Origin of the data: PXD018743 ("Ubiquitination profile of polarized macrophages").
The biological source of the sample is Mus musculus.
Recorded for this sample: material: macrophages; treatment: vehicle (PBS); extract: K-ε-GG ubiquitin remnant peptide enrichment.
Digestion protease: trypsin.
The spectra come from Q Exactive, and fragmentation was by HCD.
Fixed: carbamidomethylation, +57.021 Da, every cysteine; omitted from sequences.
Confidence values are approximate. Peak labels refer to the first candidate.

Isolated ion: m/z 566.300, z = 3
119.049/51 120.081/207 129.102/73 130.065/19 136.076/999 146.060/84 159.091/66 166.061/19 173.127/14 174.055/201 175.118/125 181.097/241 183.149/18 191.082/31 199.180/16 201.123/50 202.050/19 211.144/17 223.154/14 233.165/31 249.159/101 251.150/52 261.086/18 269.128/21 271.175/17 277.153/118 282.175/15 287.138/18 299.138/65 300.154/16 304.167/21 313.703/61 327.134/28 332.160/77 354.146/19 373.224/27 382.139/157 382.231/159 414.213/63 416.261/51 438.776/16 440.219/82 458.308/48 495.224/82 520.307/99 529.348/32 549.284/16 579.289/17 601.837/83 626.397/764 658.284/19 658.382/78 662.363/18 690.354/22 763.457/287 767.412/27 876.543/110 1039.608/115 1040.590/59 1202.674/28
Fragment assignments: 136.076 imm Y, 159.091 imm W, 175.118 y1, 183.149 int(PI-28), 211.144 int(PI), 223.154 int(LH-28), 249.159 int(LY-28), 251.150 int(LH), 277.153 int(LY), 299.138 int(YY-28), 304.167 int(W[Dioxidation]L-28), 313.703 y5^2, 327.134 int(YY), 332.160 int(W[Dioxidation]L), 354.146 a2, 382.139 b2, 382.231 y6^2, 414.213 int(YLH), 416.261 y3, 438.776 y7^2, 440.219 int(LYY), 495.224 b3, 520.307 y8^2, 529.348 y4, 601.837 y9^2, 626.397 y5, 658.284 b4, 658.382 y10^2, 763.457 y6, 767.412 y11^2, 876.543 y7, 1039.608 y8, 1202.674 y9
Likeliest peptide: YW[Dioxidation]LYYLHPILQR (prob. 0.90)
PTMs: dioxidation on W2; Monoisotopic mass: 1695.8773 Da; Backbone bonds with an ion: 10 of 11; Species: Mus musculus